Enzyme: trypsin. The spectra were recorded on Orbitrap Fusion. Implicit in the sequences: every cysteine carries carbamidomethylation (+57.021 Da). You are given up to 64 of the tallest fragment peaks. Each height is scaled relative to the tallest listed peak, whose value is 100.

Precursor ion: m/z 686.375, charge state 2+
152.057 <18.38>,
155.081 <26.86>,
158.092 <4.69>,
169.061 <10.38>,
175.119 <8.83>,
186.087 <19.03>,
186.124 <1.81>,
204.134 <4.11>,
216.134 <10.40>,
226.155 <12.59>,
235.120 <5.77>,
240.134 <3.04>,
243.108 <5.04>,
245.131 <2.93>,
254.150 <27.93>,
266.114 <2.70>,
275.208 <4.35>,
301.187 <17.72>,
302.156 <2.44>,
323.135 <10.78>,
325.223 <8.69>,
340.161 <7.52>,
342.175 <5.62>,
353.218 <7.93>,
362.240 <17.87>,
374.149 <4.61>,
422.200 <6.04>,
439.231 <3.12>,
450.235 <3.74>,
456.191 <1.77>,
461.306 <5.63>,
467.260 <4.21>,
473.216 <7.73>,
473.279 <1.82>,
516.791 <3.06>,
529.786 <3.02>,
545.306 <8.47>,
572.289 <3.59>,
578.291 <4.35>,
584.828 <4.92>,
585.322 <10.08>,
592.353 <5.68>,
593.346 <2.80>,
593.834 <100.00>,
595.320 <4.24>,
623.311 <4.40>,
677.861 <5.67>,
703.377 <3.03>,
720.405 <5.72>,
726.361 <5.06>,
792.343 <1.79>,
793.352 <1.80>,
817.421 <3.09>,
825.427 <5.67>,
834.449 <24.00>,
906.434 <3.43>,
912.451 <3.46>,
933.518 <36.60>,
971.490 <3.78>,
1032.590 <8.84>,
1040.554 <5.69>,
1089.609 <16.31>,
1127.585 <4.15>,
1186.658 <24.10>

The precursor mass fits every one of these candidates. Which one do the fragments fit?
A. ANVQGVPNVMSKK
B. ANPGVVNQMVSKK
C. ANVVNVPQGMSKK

B, i.e. ANPGVVNQMVSKK.

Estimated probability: 99%
Peak labels: 593.834 [y11++], 933.518 [y8+], 254.150 [internal-PGV], 155.081 [internal-PG], 1186.658 [y11+], 834.449 [y7+], 186.087 [b2+], 362.240 [y3+], 1089.609 [y10+], 323.135 [b4-NH3+], 216.134 [internal-SK], 169.061 [b2-NH3+], 585.322 [y11-NH3++], 1032.590 [y9+], 545.306 [y10++], 353.218 [internal-PGVV], 473.216 [internal-VNQM], 340.161 [b4+], 422.200 [b5-NH3+], 720.405 [y6+], 592.353 [y5+], 677.861 [parent-NH3++], 461.306 [y4+], 342.175 [internal-VNQ], 243.108 [internal-NQ], 584.828 [y11-H2O++], 158.092 [a2+], 374.149 [internal-NQM], 275.208 [y2+], 595.320 [internal-PGVVNQ], 467.260 [y8++], 439.231 [b5+], 817.421 [y7-NH3+], 516.791 [y9++], 703.377 [y6-NH3+], 266.114 [b3-NH3+]